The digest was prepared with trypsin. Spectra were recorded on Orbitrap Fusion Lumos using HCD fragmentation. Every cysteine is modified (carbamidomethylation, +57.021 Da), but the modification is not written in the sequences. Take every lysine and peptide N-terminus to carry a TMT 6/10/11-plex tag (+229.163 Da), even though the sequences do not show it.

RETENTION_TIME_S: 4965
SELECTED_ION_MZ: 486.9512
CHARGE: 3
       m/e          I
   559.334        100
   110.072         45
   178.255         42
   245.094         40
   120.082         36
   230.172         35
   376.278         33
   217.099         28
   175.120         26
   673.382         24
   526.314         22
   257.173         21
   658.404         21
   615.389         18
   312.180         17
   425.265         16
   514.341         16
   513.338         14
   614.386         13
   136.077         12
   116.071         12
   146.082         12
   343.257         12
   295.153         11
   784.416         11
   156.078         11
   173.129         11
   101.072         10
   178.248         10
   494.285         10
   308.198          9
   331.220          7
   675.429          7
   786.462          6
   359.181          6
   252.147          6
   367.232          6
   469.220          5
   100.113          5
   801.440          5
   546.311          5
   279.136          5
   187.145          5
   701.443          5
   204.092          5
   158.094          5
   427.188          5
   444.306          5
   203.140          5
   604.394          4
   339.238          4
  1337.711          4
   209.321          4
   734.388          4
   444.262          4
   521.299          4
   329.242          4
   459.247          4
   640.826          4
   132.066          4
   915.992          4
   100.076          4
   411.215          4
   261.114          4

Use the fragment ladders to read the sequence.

The neutral mass calculated from the precursor m/z 486.9512 and charge 3+ is 1457.832 Da.

Beginning at water plus a proton (19.018), read the y ions from the C-terminus:
y1 175.120: +156.102 = R
y2 312.180: +137.060 = H
y3 425.265: +113.085 = L/I
y4 526.314: +101.049 = T
y5 673.382: +147.068 = F
y6 801.440: +128.058 = Q
Last y ion to MH+: 657.40 = a stretch that the mass alone does not identify

b series read N-terminus first; origin at a proton (1.007):
b1 343.257: +342.250 = L/I with the terminal +229.16
b2 444.306: +101.049 = T
b3 559.334: +115.028 = D
b4 658.404: +99.070 = V
b5 786.462: +128.058 = Q

The matching sequence is ITDVQFTIHR, which has a calculated mass of 1457.819 Da. The masses do not tell L from I, so that choice is not read from the ladders.

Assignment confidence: 99%
Ions assigned: 175.120 y1+ +R | 312.180 y2+ +H | 425.265 y3+ +I | 526.314 y4+ +T | 673.382 y5+ +F | 801.440 y6+ +Q | 343.257 b1+ +I | 444.306 b2+ +T | 559.334 b3+ +D | 658.404 b4+ +V | 786.462 b5+ +Q | 158.094 y1-NH3+ | 295.153 y2-NH3+ | 784.416 y6-NH3+ | 101.072 Imm-Q | 110.072 Imm-H | 120.082 Imm-F | 230.172 cleaved tag